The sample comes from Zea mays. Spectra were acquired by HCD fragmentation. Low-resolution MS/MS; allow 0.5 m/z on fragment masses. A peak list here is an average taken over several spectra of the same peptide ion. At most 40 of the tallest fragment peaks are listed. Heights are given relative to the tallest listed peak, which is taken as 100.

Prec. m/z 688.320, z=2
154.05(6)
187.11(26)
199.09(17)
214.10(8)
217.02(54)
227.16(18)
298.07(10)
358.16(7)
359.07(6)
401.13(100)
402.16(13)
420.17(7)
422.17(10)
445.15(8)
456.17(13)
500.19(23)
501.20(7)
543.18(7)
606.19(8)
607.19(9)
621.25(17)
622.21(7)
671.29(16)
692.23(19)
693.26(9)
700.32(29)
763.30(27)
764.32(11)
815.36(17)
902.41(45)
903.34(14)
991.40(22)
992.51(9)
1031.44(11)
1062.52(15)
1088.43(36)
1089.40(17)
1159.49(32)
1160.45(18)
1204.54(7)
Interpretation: SEAGESDSLVPER (secure)
Formula: C55H90N16O25
Calculated monoisotopic mass: 1374.6263 Da
Matched intensity: 67%
Bonds covered: 9 of 12
Fragment annotation: 199.09 -> b2-H2O, 217.02 -> b2, 401.13 -> y3, 402.16 -> y3 M+1, 456.17 -> b5-H2O, 500.19 -> y4, 501.20 -> y4 M+1, 543.18 -> b6-H2O, 700.32 -> y6, 763.30 -> b8, 764.32 -> b8 M+1, 815.36 -> y7, 902.41 -> y8, 903.34 -> y8 M+1, 1031.44 -> y9, 1088.43 -> y10, 1089.40 -> y10 M+1, 1159.49 -> y11, 1160.45 -> y11 M+1